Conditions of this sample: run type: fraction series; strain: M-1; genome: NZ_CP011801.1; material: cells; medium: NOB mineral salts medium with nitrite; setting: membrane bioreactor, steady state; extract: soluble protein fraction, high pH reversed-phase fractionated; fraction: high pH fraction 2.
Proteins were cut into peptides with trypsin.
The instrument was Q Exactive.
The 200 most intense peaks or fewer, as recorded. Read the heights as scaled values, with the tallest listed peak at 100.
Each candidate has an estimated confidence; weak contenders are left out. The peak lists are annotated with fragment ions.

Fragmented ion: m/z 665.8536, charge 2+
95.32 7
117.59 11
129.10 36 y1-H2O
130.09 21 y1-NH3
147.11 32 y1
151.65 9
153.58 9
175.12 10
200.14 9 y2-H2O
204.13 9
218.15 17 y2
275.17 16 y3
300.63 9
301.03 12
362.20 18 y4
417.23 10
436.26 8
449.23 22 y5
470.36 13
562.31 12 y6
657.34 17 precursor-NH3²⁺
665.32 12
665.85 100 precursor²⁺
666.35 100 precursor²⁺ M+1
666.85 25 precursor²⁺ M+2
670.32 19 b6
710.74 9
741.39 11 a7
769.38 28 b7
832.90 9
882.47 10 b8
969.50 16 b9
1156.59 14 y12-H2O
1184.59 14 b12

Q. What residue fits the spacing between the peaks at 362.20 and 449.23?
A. Subtraction gives 87.03, which matches the residue mass of serine (S) (87.03).

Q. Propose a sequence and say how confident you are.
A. RQGEQAVLSSGAK (very high, 99%)